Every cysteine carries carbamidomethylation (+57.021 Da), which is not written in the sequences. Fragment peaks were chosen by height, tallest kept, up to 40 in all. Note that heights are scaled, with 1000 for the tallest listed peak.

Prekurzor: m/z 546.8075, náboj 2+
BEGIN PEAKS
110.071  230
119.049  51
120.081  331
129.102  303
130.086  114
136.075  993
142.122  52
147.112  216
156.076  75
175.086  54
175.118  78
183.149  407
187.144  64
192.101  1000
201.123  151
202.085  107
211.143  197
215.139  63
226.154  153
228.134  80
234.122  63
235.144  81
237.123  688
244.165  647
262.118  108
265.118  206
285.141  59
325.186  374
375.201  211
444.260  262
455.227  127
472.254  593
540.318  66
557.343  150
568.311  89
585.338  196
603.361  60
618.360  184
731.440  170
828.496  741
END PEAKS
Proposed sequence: YTPINFIPK (firm)
Modifications: none
Molecular formula: C54H81N11O13
Calculated monoisotopic mass: 1091.6015 Da
Mass error: -1.0 ppm
Share of listed intensity explained: 71%
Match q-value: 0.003
Source protein: Phospholipid-transporting ATPase (DASC09_060400, A0AAV5QW10)
Precursor neutral mass: 1091.600 Da
Residues the ladder does not order: Y1-T2, N5-I7
Fragment matches: y1 +K (147.11), y2 +P (244.17), y5 +NFI (618.36), y6 +I (731.44), y7 +P (828.50), b2 +YT (265.12), y1-H2O (129.10), y1-NH3 (130.09), y2-H2O (226.15), a2 (237.12), internal PI-CO (183.15), internal PI (211.14), internal IN (228.13), internal NF-CO (234.12), internal NF (262.12), internal PIN (325.19), internal INF (375.20), internal PINF (472.25), internal PINFI (585.34), Imm-F (120.08), Imm-Y (136.08)

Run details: This one is from Saccharomycopsis capsularis. Protein cleavage by trypsin. Source instrument: Q Exactive. Where isotope peaks gave a fragment's charge, it was converted to its singly charged m/z.